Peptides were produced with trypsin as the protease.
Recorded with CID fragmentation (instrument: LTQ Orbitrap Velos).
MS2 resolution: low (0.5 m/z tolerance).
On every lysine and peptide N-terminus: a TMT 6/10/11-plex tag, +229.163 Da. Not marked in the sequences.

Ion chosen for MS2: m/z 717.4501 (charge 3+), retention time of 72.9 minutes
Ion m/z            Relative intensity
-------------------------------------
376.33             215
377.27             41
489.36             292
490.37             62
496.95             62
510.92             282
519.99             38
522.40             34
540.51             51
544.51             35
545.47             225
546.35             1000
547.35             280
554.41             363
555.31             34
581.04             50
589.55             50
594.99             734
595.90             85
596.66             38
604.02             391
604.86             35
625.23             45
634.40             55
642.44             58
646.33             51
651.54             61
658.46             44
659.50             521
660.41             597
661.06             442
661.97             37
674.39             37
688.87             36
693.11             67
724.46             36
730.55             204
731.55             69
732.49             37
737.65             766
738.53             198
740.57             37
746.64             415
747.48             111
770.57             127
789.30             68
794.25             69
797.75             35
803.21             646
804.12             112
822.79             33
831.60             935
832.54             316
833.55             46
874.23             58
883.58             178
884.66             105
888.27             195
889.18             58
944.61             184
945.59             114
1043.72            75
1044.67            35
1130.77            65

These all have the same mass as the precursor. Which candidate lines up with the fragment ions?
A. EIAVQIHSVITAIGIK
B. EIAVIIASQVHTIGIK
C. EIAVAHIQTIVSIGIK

Candidate A. Count of matched b and y ions: 22 for A, 10 for B and 11 for C.

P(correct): 0.99
Explained peaks:
546.35	y3+
831.60	y6+
737.65	b12-H2O++
594.99	b9-H2O++
803.21	b13++
660.41	b10++
659.50	y4+
746.64	b12++
604.02	b9++
554.41	b8++
832.54	y6+ isotope
489.36	y2+
510.92	b7++
547.35	y3+ isotope
545.47	b8-H2O++
376.33	y1+
730.55	y5+
888.27	b15++
944.61	y7+
883.58	b6+
770.57	b5+
945.59	y7+ isotope
884.66	b6+ isotope
1043.72	y8+
731.55	y5+ isotope
1130.77	y9+
490.37	y2+ isotope
634.40	y10++
377.27	y1+ isotope
1044.67	y8+ isotope
522.40	y8++